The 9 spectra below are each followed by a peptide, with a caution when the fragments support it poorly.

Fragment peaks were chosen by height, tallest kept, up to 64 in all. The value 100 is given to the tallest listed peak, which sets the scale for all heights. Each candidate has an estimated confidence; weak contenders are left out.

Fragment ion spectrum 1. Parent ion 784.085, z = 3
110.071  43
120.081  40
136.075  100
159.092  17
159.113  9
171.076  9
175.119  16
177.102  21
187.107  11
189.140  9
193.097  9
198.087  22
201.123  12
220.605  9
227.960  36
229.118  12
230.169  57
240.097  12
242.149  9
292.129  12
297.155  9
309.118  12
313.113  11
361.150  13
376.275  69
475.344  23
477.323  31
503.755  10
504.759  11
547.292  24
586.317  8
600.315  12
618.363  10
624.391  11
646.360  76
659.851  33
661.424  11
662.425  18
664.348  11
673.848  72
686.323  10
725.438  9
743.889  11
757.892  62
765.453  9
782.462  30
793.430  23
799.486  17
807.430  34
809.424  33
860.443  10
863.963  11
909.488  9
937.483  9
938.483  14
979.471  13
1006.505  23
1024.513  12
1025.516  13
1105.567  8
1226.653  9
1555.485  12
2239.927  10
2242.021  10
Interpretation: [TMT6plex]-ESTVYQSVEQSVGTFTK[TMT6plex] with an M+2 precursor 0.95
Modifications: a TMT 6/10/11-plex tag on the N-terminus and a TMT 6/10/11-plex tag on K17 | Calculated monoisotopic mass: 2347.2313 Da | Order not fixed by the main ion series: E1-T3, V8-V12
Peak labels: 120.08 [Imm-F], 136.08 [Imm-Y], 230.17 [cleaved tag], 376.28 [y1], 477.32 [y2], 547.29 [b3], 618.36 [a4], 624.39 [y3], 646.36 [b4], 725.44 [y4], 782.46 [y5], 809.42 [b5], 909.49 [a6], 937.48 [b6], 938.48 [b6 iso1], 1006.51 [b7-H2O], 1024.51 [b7], 1025.52 [b7 iso1], 1105.57 [b8-H2O]

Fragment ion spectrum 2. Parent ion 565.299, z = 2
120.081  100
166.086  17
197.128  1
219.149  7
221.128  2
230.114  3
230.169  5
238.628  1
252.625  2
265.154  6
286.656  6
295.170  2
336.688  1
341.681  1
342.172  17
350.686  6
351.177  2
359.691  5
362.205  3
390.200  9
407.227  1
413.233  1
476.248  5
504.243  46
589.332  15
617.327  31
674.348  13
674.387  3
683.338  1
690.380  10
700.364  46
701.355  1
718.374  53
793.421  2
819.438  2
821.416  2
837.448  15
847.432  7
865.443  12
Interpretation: [TMT6plex]-C[Carbamidomethyl]NLTFVF 0.99
Modifications: a TMT 6/10/11-plex tag on the N-terminus and carbamidomethylation on C1 | Calculated monoisotopic mass: 1128.5841 Da | Order not fixed by the main ion series: none
Peak labels: 120.08 [Imm-F], 166.09 [y1], 230.17 [cleaved tag], 265.15 [y2], 362.21 [a1], 390.20 [b1], 476.25 [a2], 504.24 [b2], 589.33 [a3], 617.33 [b3], 690.38 [a4], 700.36 [b4-H2O], 718.37 [b4], 837.45 [a5], 847.43 [b5-H2O], 865.44 [b5]

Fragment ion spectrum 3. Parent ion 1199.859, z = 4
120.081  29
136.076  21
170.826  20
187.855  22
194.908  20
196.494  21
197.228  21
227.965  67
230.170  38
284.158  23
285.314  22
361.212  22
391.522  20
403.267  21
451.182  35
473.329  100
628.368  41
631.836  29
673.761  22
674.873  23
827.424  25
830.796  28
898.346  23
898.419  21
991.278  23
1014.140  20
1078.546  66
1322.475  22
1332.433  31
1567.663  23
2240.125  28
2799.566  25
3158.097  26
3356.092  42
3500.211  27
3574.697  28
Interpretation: [TMT6plex]-MPGITSFDLAAC[Carbamidomethyl]VTSPSNVTEDAEIQEVEDGLYAVHFVPK[TMT6plex] with an M+1 precursor 0.55
Peak labels: 120.08 [Imm-F], 136.08 [Imm-Y], 230.17 [cleaved tag], 361.21 [b1], 451.18 [internal-TSFD], 473.33 [y2], 628.37 [b4], 1078.55 [b8]

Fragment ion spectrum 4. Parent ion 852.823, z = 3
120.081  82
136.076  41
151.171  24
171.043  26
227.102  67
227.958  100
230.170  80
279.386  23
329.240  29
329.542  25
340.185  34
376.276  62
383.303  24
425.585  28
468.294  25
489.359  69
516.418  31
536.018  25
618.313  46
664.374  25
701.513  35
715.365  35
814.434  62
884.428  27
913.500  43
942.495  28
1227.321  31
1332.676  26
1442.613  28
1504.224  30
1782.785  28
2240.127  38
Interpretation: [TMT6plex]-VC[Carbamidomethyl]EPVVFTADPAPEIVLLK[TMT6plex] with an M+1 precursor 0.90
Modifications: a TMT 6/10/11-plex tag on the N-terminus, carbamidomethylation on C2 and a TMT 6/10/11-plex tag on K19 | Calculated monoisotopic mass: 2554.4486 Da | Order not fixed by the main ion series: C2-E3, F7-I15, V16-L17
Peak labels: 120.08 [Imm-F], 230.17 [cleaved tag], 329.24 [b1], 340.19 [internal-PEI], 376.28 [y1], 489.36 [y2], 618.31 [b3], 701.51 [y4], 715.37 [b4], 814.43 [b5], 913.50 [b6]

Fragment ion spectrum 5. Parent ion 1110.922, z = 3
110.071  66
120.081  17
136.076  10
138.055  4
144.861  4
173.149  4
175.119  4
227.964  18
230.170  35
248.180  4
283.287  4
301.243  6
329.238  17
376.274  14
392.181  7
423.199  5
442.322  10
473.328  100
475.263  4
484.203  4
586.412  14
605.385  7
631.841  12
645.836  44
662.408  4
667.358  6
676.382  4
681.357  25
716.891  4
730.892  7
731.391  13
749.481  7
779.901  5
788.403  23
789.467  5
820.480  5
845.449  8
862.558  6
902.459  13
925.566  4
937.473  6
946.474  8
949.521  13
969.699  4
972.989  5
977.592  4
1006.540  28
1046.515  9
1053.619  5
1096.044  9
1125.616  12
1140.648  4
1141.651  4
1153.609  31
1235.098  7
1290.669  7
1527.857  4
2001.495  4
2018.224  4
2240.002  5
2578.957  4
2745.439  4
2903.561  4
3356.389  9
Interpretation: [TMT6plex]-VIYGSAEGFHAVDLDSAEVYDIYLPK[TMT6plex] with an M+1 precursor 0.99
Modifications: a TMT 6/10/11-plex tag on the N-terminus and a TMT 6/10/11-plex tag on K26 | Calculated monoisotopic mass: 3328.7273 Da | Order not fixed by the main ion series: S5-A6, L14-D15, S16-V19
Peak labels: 110.07 [Imm-H], 120.08 [Imm-F], 136.08 [Imm-Y], 230.17 [cleaved tag], 301.24 [a1], 329.24 [b1], 376.27 [y1], 392.18 [internal-EVY], 423.20 [internal-HAVD], 442.32 [b2], 473.33 [y2], 586.41 [y3], 605.39 [b3], 645.84 [b10²⁺], 662.41 [b4], 681.36 [b11²⁺], 730.89 [b12²⁺], 731.39 [b12²⁺ iso1], 749.48 [y4], 788.40 [b13²⁺], 820.48 [b6], 862.56 [y5], 902.46 [b15²⁺], 949.52 [b7], 977.59 [y6], 1006.54 [b8], 1125.62 [a9], 1140.65 [y7], 1141.65 [y7 iso1], 1153.61 [b9], 1290.67 [b10]

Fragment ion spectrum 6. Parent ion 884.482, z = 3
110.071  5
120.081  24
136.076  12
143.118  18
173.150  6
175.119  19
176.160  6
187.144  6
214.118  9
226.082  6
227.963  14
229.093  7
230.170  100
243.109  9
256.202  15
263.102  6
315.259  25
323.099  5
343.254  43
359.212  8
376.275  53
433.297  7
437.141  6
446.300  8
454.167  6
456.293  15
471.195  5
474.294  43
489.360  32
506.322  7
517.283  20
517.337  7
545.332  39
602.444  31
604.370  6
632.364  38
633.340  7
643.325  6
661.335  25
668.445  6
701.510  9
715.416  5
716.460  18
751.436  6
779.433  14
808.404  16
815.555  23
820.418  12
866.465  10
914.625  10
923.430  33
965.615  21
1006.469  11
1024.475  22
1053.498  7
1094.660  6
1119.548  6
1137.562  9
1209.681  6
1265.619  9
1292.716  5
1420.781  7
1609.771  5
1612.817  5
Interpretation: [TMT6plex]-ATDGSFDTLQNNNQVNVILK[TMT6plex] with an M+2 precursor 0.95
Modifications: a TMT 6/10/11-plex tag on the N-terminus and a TMT 6/10/11-plex tag on K20 | Calculated monoisotopic mass: 2648.4175 Da | Order not fixed by the main ion series: A1-D3, G4-S5, N11-Q14
Peak labels: 120.08 [Imm-F], 230.17 [cleaved tag], 376.28 [y1], 471.20 [internal-QNNN], 489.36 [y2], 517.28 [b3], 602.44 [y3], 633.34 [a5], 643.33 [b5-H2O], 661.34 [b5], 701.51 [y4], 808.40 [b6], 815.56 [y5], 914.63 [y6], 923.43 [b7], 1006.47 [b8-H2O], 1024.48 [b8], 1119.55 [b9-H2O], 1137.56 [b9], 1265.62 [b10]

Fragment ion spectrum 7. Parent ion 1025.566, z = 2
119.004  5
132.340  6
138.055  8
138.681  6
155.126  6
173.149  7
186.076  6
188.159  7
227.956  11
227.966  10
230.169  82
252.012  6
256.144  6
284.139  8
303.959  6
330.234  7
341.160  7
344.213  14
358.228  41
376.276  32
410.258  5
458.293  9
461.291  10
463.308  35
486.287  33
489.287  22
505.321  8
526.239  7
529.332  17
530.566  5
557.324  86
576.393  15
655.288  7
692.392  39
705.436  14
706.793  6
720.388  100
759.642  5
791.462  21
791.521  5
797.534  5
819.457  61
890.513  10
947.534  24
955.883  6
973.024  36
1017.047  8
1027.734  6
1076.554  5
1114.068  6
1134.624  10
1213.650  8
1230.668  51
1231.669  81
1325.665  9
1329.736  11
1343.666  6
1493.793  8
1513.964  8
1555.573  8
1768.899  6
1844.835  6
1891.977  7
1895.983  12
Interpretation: [TMT6plex]-QQAYVPWGGQEISK[TMT6plex] with an M+1 precursor 0.99
Modifications: a TMT 6/10/11-plex tag on the N-terminus and a TMT 6/10/11-plex tag on K14 | Calculated monoisotopic mass: 2048.1097 Da | Order not fixed by the main ion series: P6-W7, G9-Q10
Peak labels: 230.17 [cleaved tag], 256.14 [internal-PW-CO], 284.14 [internal-PW], 330.23 [a1], 341.16 [internal-PWG], 358.23 [b1], 376.28 [y1], 458.29 [a2], 463.31 [y2], 486.29 [b2], 526.24 [internal-PWGGQ], 529.33 [a3], 557.32 [b3], 576.39 [y3], 655.29 [internal-PWGGQE], 692.39 [a4], 705.44 [y4], 720.39 [b4], 791.46 [a5], 819.46 [b5], 890.51 [y6], 947.53 [y7], 1213.65 [y9-NH3], 1230.67 [y9], 1231.67 [y9 iso1], 1329.74 [y10]

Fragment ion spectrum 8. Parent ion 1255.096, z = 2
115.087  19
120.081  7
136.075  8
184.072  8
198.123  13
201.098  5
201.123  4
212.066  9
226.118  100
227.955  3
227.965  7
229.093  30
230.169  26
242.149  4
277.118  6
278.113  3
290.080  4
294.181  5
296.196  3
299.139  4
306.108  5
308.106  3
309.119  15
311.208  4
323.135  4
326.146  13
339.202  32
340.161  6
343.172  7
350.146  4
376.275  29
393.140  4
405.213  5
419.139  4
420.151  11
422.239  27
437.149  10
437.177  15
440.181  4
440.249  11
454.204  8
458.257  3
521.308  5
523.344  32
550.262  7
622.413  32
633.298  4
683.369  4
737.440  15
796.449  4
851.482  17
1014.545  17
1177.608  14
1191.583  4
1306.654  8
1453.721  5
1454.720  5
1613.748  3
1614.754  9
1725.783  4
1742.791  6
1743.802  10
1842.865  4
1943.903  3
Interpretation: NNPQLTVEC[Carbamidomethyl]FEYYNDVFK[TMT6plex] 0.99
Modifications: carbamidomethylation on C9 and a TMT 6/10/11-plex tag on K18 | Calculated monoisotopic mass: 2508.1834 Da | Order not fixed by the main ion series: L5-V7
Peak labels: 120.08 [Imm-F], 136.08 [Imm-Y], 198.12 [internal-PQ-CO], 201.10 [a2], 201.12 [internal-TV], 212.07 [b2-NH3], 226.12 [internal-PQ], 229.09 [b2], 230.17 [cleaved tag], 242.15 [internal-QL], 277.12 [internal-FE], 278.11 [internal-YN], 290.08 [internal-EC[Carbamidomethyl]], 308.11 [internal-C[Carbamidomethyl]F], 309.12 [b3-NH3], 326.15 [b3], 339.20 [internal-PQL], 340.16 [internal-NPQ], 376.28 [y1], 393.14 [internal-YND], 419.14 [internal-EC[Carbamidomethyl]F-H2O], 437.15 [internal-EC[Carbamidomethyl]F], 437.18 [b4-NH3], 440.18 [internal-FEY], 440.25 [internal-PQLT], 454.20 [b4], 523.34 [y2], 550.26 [b5-NH3], 622.41 [y3], 737.44 [y4], 851.48 [y5], 1014.55 [y6], 1177.61 [y7], 1306.65 [y8], 1453.72 [y9], 1454.72 [y9 iso1], 1613.75 [y10], 1742.79 [y11], 1743.80 [y11 iso1]

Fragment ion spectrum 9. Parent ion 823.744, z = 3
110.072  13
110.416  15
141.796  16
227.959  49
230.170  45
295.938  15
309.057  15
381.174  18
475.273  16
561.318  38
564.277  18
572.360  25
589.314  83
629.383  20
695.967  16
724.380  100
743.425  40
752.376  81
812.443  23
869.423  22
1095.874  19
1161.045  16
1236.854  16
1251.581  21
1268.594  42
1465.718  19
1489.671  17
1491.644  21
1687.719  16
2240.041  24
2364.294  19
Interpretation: [TMT6plex]-LTQGNC[Carbamidomethyl]TPVPSTNPHAEYPR with an M+1 precursor 0.90
Modifications: a TMT 6/10/11-plex tag on the N-terminus and carbamidomethylation on C6 | Calculated monoisotopic mass: 2467.2117 Da | Order not fixed by the main ion series: L1-Q3, C6-V9, P10-N13, P14-A16, E17-R20
Peak labels: 110.07 [Imm-H], 230.17 [cleaved tag], 564.28 [y4], 572.36 [b3], 629.38 [b4], 743.43 [b5], 869.42 [y7], 1251.58 [y11-NH3], 1268.59 [y11]

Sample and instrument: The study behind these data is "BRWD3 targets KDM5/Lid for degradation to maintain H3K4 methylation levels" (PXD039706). Species sampled: Drosophila melanogaster. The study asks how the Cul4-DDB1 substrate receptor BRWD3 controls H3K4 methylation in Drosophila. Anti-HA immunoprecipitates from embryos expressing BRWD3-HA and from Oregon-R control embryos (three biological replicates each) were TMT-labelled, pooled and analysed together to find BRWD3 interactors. Experimental condition: material: embryos; time: 18-24 h after egg laying; extract: anti-HA immunoprecipitation; mixed conditions: BRWD3-HA IP and Oregon-R control IP, 3 replicates each. The proteins were cleaved with trypsin. The measurements used Orbitrap Fusion as the mass spectrometer and HCD for fragmentation.